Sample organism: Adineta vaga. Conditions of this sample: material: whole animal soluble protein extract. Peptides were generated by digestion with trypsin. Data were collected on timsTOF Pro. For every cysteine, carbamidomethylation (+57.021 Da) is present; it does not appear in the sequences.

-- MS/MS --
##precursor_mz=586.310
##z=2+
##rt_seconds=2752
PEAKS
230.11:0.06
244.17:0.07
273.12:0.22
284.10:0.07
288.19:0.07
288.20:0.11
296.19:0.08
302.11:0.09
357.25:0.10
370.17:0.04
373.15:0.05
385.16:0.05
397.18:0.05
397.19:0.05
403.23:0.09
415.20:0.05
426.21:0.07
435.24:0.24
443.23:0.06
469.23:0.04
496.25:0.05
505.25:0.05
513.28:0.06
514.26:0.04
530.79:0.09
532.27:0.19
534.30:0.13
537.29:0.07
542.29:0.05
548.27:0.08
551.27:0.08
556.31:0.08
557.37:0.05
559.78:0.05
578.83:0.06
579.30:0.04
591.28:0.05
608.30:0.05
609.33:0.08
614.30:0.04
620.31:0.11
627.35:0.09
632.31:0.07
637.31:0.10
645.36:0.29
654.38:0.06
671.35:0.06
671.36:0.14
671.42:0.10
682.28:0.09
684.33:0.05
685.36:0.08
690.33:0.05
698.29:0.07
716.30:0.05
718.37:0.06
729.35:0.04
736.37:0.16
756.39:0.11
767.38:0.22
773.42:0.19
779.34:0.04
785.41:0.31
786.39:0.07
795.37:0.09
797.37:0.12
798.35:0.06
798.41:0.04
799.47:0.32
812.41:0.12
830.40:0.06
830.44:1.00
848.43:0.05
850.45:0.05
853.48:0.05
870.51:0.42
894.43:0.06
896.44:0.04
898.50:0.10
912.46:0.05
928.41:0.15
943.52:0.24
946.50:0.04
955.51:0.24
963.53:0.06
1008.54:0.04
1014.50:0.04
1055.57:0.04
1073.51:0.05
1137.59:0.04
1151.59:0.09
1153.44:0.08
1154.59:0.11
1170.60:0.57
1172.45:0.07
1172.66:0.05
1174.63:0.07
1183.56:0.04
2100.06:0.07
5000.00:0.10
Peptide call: DWAQNTVIPK, 0.99
Formula: C53H82N14O16
Calculated monoisotopic mass: 1170.6033 Da
Explained intensity: 15%
Cleavages seen: 7 of 9
Observed mass: 1170.605 Da
Order taken from the database: D1-W2, P9-K10
Fragment ions:
| m/z | ion |
|---|---|
| 244.17 | y2 |
| 284.10 | b2-H2O |
| 302.11 | b2 |
| 357.25 | y3 |
| 373.15 | b3 |
| 557.37 | y5 |
| 654.38 | y6-NH3 |
| 671.42 | y6 |
| 698.29 | b6-H2O |
| 716.30 | b6 |
| 797.37 | b7-H2O |
| 799.47 | y7 |
| 853.48 | y8-NH3 |
| 870.51 | y8 |
Probably co-isolated: AGTLGQLEDLR [z=2] - y2 288.20, y3 403.23, y4 532.27, y5 645.36, y6 773.42, y7 830.44, y8 943.52